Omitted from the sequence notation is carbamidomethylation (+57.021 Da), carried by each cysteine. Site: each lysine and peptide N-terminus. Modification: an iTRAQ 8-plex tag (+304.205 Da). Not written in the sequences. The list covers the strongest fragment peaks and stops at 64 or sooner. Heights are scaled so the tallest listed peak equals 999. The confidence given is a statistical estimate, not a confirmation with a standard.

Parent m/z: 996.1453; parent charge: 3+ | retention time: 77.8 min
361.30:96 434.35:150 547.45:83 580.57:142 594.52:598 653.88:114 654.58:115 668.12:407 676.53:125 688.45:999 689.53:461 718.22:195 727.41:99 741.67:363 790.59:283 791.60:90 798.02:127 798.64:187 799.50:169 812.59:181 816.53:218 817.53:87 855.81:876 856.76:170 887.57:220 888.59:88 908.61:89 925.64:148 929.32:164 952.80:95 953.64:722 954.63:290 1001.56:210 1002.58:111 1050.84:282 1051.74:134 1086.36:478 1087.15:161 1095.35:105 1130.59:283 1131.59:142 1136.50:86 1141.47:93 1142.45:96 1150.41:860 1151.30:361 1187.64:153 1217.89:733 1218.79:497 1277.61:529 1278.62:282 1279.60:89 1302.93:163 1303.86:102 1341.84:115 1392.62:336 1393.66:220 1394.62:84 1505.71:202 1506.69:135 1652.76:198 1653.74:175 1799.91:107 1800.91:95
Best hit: EIENYPHFFLDFENAQPTEGER - 0.99
Modifications: only the fixed ones
Elemental formula: C128[13C]7H192N33[15N]O43
Bonds covered: 16 of 21
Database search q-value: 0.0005
Protein match: CYFIP related Rac1 interactor A (Cyria, A6HAQ2)
Location: 11-32
Measured neutral mass: 2985.414 Da
Residues the ladder does not order: P6-H7, P17-E19, G20-R22
Identified fragments:
  361.30 y3
  434.35 b1
  547.45 b2
  594.52 b7 2+
  668.12 b8 2+
  676.53 b3
  688.45 y6
  689.53 y6 13C
  741.67 b9 2+
  790.59 b4
  791.60 b4 13C
  798.02 b10 2+
  816.53 y7
  817.53 y7 13C
  855.81 b11 2+
  887.57 y8
  888.59 y8 13C
  925.64 a5
  929.32 b12 2+
  953.64 b5
  954.63 b5 13C
  1001.56 y9
  1002.58 y9 13C
  1050.84 b14 2+ or b6
  1086.36 b15 2+
  1130.59 y10
  1131.59 y10 13C
  1150.41 b16 2+
  1187.64 b7
  1392.62 y12
  1393.66 y12 13C
  1505.71 y13
  1506.69 y13 13C
  1652.76 y14
  1653.74 y14 13C
  1799.91 y15
  1800.91 y15 13C

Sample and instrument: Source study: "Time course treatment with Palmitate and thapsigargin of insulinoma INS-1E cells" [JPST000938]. Biological source: Rattus rattus. Conditions of this sample: material: INS-1E insulinoma cells; strain: INS-1E. The protease here was trypsin. Precursors were fragmented using CID; instrument: LTQ Orbitrap Velos. MS2 resolution: low (0.5 m/z tolerance).